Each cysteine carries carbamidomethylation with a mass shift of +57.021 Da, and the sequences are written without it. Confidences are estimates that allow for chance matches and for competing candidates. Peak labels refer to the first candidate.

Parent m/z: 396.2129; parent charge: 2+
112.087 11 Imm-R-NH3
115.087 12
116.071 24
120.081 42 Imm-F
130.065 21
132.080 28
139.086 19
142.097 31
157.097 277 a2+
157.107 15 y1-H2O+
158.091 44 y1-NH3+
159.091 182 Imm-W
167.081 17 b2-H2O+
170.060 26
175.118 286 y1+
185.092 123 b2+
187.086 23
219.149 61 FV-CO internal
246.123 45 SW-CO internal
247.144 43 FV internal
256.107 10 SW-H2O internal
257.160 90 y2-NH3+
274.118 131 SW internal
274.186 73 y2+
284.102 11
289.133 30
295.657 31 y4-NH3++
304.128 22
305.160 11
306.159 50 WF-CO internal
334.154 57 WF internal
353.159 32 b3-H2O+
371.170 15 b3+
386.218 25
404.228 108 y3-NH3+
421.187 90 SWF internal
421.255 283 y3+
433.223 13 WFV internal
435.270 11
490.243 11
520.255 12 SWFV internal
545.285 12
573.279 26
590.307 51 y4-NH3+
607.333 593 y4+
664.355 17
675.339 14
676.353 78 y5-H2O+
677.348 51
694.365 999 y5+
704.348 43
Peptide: PSWFVR
How sure: very strong
Modifications: none; Theoretical neutral mass: 790.4126 Da; Error: -1.7 ppm; Cleavages seen: 5 of 5; Protein match: Isoleucine--tRNA ligase, cytoplasmic (IARS1, P41252); Organism: Homo sapiens; Observed mass: 790.411 Da; Residues the ladder does not order: none

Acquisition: This one is from Homo sapiens. The fragmentation method was HCD.